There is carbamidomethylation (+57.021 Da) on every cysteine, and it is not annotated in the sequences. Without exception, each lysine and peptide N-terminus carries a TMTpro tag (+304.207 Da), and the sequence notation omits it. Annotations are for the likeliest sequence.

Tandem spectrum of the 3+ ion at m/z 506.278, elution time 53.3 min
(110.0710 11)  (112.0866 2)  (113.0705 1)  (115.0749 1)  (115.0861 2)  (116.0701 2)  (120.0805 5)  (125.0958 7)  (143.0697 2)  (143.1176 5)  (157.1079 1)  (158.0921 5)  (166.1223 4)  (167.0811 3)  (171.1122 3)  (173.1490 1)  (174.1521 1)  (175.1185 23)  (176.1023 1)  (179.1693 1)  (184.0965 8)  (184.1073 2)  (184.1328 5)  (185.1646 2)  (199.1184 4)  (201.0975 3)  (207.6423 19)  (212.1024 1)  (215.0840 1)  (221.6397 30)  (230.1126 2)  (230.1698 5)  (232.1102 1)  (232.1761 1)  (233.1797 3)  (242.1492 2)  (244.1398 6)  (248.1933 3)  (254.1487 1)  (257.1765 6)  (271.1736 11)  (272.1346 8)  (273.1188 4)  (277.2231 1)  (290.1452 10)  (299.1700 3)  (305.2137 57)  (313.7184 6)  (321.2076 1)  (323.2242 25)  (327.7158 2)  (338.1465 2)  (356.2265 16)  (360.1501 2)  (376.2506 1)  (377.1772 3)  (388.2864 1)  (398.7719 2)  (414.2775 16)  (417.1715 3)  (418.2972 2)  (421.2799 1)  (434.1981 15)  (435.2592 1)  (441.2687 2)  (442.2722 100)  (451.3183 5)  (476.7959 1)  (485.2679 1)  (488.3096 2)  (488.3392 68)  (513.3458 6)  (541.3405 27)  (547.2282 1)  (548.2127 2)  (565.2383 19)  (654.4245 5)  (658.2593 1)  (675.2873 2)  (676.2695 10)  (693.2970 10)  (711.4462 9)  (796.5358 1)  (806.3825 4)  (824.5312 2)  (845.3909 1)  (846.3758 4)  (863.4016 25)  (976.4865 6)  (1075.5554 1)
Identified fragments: 110.0710 immonium H; 112.0866 immonium R-NH3; 143.1176 internal-IG-CO; 157.1079 y1-H2O; 158.0921 y1-NH3; 171.1122 internal-IG; 175.1185 y1; 221.6397 b1 2+; 242.1492 internal-LQ; 271.1736 b2 2+; 272.1346 y2-H2O; 273.1188 y2-NH3; 290.1452 y2; 299.1700 internal-GLQ; 305.2137 intact tag; 327.7158 b3 2+; 338.1465 y6-H2O 2+; 356.2265 b4 2+; 360.1501 y3-NH3; 377.1772 y3; 414.2775 a1; 417.1715 y4-NH3; 434.1981 y4; 442.2722 b1; 476.7959 b6 2+; 513.3458 a2; 541.3405 b2; 547.2282 y5-H2O; 548.2127 y5-NH3; 565.2383 y5; 654.4245 b3; 675.2873 y6-H2O; 676.2695 y6-NH3; 693.2970 y6; 711.4462 b4; 796.5358 a5; 806.3825 y7; 824.5312 b5; 845.3909 y8-H2O; 846.3758 y8-NH3; 863.4016 y8; 976.4865 y9; 1075.5554 y10
Sequence: HVIGLQMGSN[Deamidated]R
Assignment confidence: very strong
Formula: C58[13C]7H110N18[15N]2O19S; Calculated monoisotopic mass: 1515.8152 Da; Bonds covered: 10 of 10; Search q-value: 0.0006; Source protein: Transgelin (TAGLN, Q01995); Protein positions: 173-183; Measured neutral mass: 1515.812 Da; Order taken from the database: none

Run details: The origin of the sample is Homo sapiens. Protease: trypsin. Acquired on Orbitrap Exploris 480 with HCD.